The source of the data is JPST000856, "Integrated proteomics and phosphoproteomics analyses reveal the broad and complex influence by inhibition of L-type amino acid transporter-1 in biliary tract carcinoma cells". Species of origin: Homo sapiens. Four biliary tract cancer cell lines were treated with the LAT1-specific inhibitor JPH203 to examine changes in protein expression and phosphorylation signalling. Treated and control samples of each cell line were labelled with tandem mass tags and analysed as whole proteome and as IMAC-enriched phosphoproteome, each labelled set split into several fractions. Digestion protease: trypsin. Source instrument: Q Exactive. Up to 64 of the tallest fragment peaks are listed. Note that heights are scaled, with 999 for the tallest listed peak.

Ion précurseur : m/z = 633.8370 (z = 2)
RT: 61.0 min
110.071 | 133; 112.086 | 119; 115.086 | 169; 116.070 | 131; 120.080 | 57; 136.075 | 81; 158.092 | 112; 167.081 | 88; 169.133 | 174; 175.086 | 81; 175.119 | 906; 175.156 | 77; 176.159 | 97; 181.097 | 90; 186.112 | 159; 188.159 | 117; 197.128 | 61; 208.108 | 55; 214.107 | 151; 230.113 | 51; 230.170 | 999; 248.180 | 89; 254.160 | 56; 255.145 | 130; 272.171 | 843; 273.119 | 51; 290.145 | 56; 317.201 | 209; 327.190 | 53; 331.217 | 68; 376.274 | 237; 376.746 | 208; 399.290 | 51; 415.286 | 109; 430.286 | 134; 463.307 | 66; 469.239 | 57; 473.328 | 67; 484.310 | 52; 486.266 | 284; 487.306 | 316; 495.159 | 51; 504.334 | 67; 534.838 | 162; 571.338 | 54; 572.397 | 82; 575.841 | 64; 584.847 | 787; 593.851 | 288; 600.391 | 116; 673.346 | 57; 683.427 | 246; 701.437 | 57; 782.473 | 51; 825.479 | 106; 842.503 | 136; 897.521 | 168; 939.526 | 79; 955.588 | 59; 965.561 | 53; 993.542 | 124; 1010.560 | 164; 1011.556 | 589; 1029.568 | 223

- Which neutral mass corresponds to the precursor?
  Subtract 1.00728 from the m/z and multiply the result by 2: 1265.659 Da.

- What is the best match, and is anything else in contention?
  #1 (+229.16)-SLGLT(+79.97)PVDR (confidence 0.99)

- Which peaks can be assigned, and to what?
  230.170 is whole tag, 175.119 is y1, 584.847 is prec-H3PO4++, 487.306 is b3, 486.266 is y4, 683.427 is b5-H3PO4, 317.201 is b1, 430.286 is b2, 112.086 is R-NH3 immonium, 600.391 is b4, 158.092 is y1-NH3, 572.397 is a4, 469.239 is y4-NH3, 290.145 is y2, 273.119 is y2-NH3

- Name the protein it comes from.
  [F-actin]-monooxygenase MICAL3 (MICAL3, Q7RTP6), residues 1337 to 1345.

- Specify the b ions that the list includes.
  b1, b2, b3 and b4.